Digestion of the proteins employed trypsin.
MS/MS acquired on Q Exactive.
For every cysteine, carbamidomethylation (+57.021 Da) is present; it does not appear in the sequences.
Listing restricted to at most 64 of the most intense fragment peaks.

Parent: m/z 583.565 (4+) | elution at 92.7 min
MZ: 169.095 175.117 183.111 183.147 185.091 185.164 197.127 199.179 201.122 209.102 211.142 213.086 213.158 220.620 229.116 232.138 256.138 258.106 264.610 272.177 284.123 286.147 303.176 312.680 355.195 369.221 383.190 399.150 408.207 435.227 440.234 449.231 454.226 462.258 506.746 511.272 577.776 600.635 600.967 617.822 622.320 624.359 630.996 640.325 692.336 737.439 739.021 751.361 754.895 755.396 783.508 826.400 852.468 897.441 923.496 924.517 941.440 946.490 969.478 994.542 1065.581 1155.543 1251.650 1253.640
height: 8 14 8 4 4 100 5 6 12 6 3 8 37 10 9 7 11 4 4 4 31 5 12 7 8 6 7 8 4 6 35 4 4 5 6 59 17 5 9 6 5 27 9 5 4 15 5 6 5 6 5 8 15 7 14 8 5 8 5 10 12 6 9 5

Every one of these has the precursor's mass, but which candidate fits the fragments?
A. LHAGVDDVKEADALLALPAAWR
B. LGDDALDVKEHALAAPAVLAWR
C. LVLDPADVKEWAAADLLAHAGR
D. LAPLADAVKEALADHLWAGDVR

C. Matched b and y ions: 1 for A, 1 for B, 20 for C and 1 for D.

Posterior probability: 99%
Identified fragments:
185.16	a2
511.27	y5
213.16	b2
440.23	y4
284.12	int(DPA)
624.36	y6
737.44	y7
852.47	y8
923.50	y9
175.12	y1
201.12	int(LD-28)
1065.58	y11
303.18	y3
256.14	y5(2+)
994.54	y10
220.62	y4(2+)
1251.65	y12
631.00	y18(3+)
229.12	int(LD)
399.15	int(DPAD)
213.09	int(DP)
169.10	int(PA)
312.68	y6(2+)
232.14	y2
383.19	int(PADV)
369.22	y7(2+)
755.40	y14(2+) isotope
209.10	int(AH)
617.82	y12-17(2+)
286.15	y3-17
754.90	y14(2+)
640.33	int(PADVKE)
462.26	y9(2+)
185.09	int(DP-28)
258.11	int(AAD)